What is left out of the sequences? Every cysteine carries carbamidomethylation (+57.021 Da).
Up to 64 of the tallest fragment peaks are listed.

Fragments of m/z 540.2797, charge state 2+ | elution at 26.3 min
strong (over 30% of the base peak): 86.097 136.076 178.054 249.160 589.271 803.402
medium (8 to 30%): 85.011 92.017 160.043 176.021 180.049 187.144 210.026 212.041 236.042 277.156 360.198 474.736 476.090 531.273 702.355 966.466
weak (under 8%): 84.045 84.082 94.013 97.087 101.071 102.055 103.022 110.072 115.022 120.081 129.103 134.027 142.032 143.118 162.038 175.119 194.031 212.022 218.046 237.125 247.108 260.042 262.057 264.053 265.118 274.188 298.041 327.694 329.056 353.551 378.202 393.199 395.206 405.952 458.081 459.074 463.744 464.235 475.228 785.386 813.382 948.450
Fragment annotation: imm. L/I = 86.097, imm. Y = 136.076, y1 = 175.119, int. YT-CO = 237.125, int. YT-H2O = 247.108, a2 = 249.160, int. YT = 265.118, b2 = 277.156, y3 = 360.198, b3 = 378.202, y7-H2O++ = 393.199, y8-H2O++ = 474.736, y4 = 475.228, precursor-H2O++ = 531.273, y5 = 589.271, y6 = 702.355, y7-H2O = 785.386, y7 = 803.402, y8-H2O = 948.450, y8 = 966.466
First choice: LYTLNDNAR, probability 0.99
Precursor mass error: +3.8 ppm | Bond coverage: 7 of 8 | From protein: Fibronectin (FN1, P02751) | Location: 1974-1982 | Taxon: Homo sapiens | Observed mass: 1078.545 Da | Order not fixed by the main ion series: N7-A8

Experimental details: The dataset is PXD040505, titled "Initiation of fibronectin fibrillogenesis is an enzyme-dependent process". Sample: Homo sapiens. Digestion protease: trypsin. Fragmented by HCD.